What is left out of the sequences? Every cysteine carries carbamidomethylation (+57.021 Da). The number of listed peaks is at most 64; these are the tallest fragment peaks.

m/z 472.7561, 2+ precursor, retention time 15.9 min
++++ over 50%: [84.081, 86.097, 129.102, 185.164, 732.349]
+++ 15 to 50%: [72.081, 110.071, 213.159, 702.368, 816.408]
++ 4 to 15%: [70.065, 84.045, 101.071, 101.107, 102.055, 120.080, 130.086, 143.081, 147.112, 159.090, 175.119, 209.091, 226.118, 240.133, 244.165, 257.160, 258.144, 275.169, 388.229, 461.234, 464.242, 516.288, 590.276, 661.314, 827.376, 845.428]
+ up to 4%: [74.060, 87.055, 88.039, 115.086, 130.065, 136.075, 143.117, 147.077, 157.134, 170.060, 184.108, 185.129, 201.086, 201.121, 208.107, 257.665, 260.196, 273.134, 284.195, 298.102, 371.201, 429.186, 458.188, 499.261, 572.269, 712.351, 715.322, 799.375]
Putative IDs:
1) VIAAEGEQK (70%)
2) VLAAEGEQK (30%)
These differ only by I and L, which have the same mass.
Ions assigned, taking the likeliest candidate:
m/z 147.11: y1+ +K
m/z 275.17: y2+ +Q
m/z 461.23: y4+ +GE
m/z 590.28: y5+ +E
m/z 661.31: y6+ +A
m/z 732.35: y7+ +A
m/z 845.43: y8+ +I
m/z 213.16: b2+ +VI
m/z 284.20: b3+ +A
m/z 129.10: y1-H2O+
m/z 130.09: y1-NH3+
m/z 257.16: y2-H2O+
m/z 258.14: y2-NH3+
m/z 572.27: y5-H2O+
m/z 715.32: y7-NH3+
m/z 185.16: a2+
m/z 464.24: p-NH3++
m/z 115.09: internal AA-CO
m/z 143.08: internal AA
m/z 157.13: internal IA-CO
m/z 185.13: internal IA
m/z 201.09: internal AE
m/z 72.08: imm. V
m/z 84.05: imm. E-H2O
m/z 84.08: imm. K-NH3
m/z 86.10: imm. L/I
m/z 101.07: imm. Q
m/z 101.11: imm. K
m/z 102.06: imm. E

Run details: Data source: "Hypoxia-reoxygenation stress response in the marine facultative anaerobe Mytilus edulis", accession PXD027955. Origin (species): Mytilus edulis. Experimental condition: material: digestive gland mitochondria; extract: phosphoprotein enrichment; treatment: hypoxia-reoxygenation (10 min anoxia, 15 min reoxygenation). Cleavage enzyme: trypsin. The spectra were recorded on Q Exactive.